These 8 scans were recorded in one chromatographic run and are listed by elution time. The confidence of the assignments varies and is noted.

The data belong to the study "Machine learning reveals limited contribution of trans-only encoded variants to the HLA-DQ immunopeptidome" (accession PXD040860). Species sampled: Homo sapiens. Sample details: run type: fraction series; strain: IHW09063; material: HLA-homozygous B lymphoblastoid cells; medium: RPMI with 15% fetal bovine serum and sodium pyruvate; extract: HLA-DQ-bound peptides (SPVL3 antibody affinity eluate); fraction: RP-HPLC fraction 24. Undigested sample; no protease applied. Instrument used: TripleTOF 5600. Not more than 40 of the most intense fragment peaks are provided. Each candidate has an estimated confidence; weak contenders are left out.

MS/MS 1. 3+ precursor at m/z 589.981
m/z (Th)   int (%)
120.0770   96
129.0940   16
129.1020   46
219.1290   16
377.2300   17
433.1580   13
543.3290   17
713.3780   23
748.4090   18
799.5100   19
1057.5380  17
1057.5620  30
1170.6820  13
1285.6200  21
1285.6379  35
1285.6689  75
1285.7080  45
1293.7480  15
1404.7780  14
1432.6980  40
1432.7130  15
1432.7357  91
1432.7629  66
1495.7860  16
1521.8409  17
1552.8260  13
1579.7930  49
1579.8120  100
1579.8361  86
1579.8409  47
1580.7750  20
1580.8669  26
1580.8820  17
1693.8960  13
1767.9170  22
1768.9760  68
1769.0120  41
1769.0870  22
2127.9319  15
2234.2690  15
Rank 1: RRVMKGVDDLDFFIG
Confidence in the match: 70%
Could also be: none
Assigned peaks: 543.3290 (b4), 1057.5620 (b9), 1285.6689 (b11), 1432.7357 (b12), 1579.8120 (b13), 1767.9170 (parent)

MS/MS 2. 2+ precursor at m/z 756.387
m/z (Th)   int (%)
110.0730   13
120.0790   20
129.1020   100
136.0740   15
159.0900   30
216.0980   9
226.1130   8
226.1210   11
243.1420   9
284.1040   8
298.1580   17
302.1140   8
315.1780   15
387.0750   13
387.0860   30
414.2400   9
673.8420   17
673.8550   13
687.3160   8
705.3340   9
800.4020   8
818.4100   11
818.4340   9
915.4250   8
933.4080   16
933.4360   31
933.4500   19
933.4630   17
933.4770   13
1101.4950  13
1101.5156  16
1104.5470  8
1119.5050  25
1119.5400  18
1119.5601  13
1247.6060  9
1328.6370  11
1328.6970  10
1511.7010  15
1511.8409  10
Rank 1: KNTMETIDWKVF
Confidence in the match: 99%
Could also be: none
Assigned peaks: 120.0790 (imm F), 159.0900 (imm W), 226.1210 (b2-NH3), 243.1420 (b2), 673.8420 (b11++), 687.3160 (b6-H2O), 705.3340 (b6), 800.4020 (b7-H2O), 818.4100 (b7), 915.4250 (b8-H2O), 933.4360 (b8), 1101.4950 (b9-H2O), 1119.5050 (b9), 1247.6060 (b10)

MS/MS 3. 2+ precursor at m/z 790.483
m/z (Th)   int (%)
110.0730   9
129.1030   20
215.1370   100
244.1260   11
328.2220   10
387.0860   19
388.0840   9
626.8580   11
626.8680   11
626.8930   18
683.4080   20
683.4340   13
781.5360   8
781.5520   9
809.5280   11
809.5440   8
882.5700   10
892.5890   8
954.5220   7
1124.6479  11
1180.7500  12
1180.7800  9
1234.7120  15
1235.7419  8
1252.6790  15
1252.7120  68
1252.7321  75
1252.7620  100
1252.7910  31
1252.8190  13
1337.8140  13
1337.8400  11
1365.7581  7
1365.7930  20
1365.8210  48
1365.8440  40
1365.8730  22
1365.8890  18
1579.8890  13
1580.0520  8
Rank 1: KGILRQITLNDLPV
Confidence in the match: 60%
Could also be: none
Assigned peaks: 215.1370 (y2), 328.2220 (y3), 626.8680 (b11++), 683.4080 (b12++), 781.5360 (a7), 809.5280 (b7), 1234.7120 (b11-H2O), 1252.7321 (b11), 1337.8140 (a12), 1365.8210 (b12)

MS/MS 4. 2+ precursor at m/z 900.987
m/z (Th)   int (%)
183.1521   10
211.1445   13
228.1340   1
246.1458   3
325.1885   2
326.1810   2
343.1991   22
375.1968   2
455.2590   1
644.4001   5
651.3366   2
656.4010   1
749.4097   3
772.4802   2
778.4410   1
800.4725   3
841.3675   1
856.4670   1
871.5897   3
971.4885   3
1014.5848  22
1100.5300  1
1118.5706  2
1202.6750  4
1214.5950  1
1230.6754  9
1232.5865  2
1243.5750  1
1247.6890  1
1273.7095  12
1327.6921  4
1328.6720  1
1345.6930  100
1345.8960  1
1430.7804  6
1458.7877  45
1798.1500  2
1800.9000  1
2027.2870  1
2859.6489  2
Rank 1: LNFIRGVVDSEDLPLN
Confidence in the match: 99%
Could also be: none
Assigned peaks: 183.1521 (int(LP-CO)), 211.1445 (int(LP)), 228.1340 (b2), 246.1458 (y2), 325.1885 (y3-H2O), 326.1810 (y3-NH3), 343.1991 (y3), 375.1968 (b3), 644.4001 (b5), 772.4802 (a7), 800.4725 (b7), 1014.5848 (b9), 1100.5300 (y10), 1230.6754 (b11), 1327.6921 (b12-H2O), 1328.6720 (b12-NH3), 1345.6930 (b12), 1430.7804 (a13), 1458.7877 (b13)

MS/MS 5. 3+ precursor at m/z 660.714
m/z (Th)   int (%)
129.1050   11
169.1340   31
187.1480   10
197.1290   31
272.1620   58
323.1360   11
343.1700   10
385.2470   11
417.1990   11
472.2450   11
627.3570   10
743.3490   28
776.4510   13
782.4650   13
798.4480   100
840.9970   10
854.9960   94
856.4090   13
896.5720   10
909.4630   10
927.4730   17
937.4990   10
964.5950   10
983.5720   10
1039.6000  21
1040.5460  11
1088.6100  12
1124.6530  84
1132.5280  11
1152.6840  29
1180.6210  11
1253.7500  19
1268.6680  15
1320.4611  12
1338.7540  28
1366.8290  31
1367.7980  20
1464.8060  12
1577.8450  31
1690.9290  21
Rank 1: IDDKGILRQITLNDLPVG
Confidence in the match: 90%
Could also be: none
Assigned peaks: 169.1340 (int(PV-CO)), 197.1290 (int(PV)), 272.1620 (y3), 343.1700 (int(LND)), 385.2470 (y4), 472.2450 (b4), 627.3570 (b11++), 798.4480 (b14++), 854.9960 (b15++), 1039.6000 (b9), 1152.6840 (b10), 1253.7500 (b11), 1366.8290 (b12), 1577.8450 (b14-H2O), 1690.9290 (b15-H2O)

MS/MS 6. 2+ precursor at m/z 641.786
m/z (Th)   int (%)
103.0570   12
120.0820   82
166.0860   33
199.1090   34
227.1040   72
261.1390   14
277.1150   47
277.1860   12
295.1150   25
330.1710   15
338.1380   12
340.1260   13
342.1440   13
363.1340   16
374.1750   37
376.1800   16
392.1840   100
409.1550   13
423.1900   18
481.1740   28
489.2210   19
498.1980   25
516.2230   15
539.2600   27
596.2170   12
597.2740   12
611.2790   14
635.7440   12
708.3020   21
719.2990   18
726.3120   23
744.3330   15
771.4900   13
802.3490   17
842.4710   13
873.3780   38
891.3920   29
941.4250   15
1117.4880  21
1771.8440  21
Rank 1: ADGNGTIDFPEF
Confidence in the match: 90%
Could also be: none
Assigned peaks: 120.0820 (imm F), 166.0860 (y1), 199.1090 (int(PE-CO)), 227.1040 (int(PE)), 277.1150 (y2-H2O), 330.1710 (int(TID)), 340.1260 (b4-H2O), 374.1750 (y3-H2O), 392.1840 (y3), 498.1980 (b6-H2O), 516.2230 (b6), 539.2600 (y4), 611.2790 (b7-H2O), 726.3120 (b8-H2O), 744.3330 (b8), 873.3780 (b9-H2O), 891.3920 (b9), 1117.4880 (b11)

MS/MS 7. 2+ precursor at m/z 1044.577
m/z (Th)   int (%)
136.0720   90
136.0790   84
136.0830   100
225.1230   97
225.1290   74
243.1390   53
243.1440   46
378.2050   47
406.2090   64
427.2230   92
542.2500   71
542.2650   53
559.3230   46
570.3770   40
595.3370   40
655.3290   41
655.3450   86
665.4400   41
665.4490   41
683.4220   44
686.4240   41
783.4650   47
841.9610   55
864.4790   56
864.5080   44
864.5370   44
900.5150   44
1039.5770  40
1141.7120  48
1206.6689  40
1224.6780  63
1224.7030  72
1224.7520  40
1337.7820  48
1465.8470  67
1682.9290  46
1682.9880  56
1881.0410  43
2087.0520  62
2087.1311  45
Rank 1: (ac)-SLYPSLEDLKVDKVIQAQ
Confidence in the match: 90%
Could also be: none
Assigned peaks: 136.0790 (imm Y), 225.1230 (b2-H2O), 243.1390 (b2), 378.2050 (a3), 406.2090 (b3), 427.2230 (int(PSLE)), 542.2500 (int(PSLED)), 655.3290 (int(PSLEDL)), 686.4240 (y6), 783.4650 (y7-H2O), 841.9610 (y15++), 900.5150 (y8), 1141.7120 (y10), 1682.9290 (y15)

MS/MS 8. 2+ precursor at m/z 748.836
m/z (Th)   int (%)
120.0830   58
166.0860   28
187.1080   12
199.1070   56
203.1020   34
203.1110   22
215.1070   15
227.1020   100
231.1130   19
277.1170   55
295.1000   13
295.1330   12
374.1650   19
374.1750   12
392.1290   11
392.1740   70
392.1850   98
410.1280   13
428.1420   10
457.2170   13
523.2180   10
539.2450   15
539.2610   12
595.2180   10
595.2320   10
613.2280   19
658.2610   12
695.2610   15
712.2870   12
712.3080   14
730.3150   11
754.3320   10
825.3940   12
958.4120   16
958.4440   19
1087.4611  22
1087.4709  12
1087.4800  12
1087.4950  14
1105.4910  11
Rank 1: VDADGNGTIDFPEF
Confidence in the match: 90%
Could also be: none
Assigned peaks: 120.0830 (imm F), 166.0860 (y1), 187.1080 (a2), 199.1070 (int(PE-CO)), 215.1070 (b2), 227.1020 (int(PE)), 277.1170 (y2-H2O), 295.1330 (y2), 374.1750 (y3-H2O), 392.1850 (y3), 539.2450 (y4), 712.2870 (b8-H2O), 730.3150 (b8), 825.3940 (b9-H2O), 958.4120 (b10), 1087.4709 (b11-H2O), 1105.4910 (b11)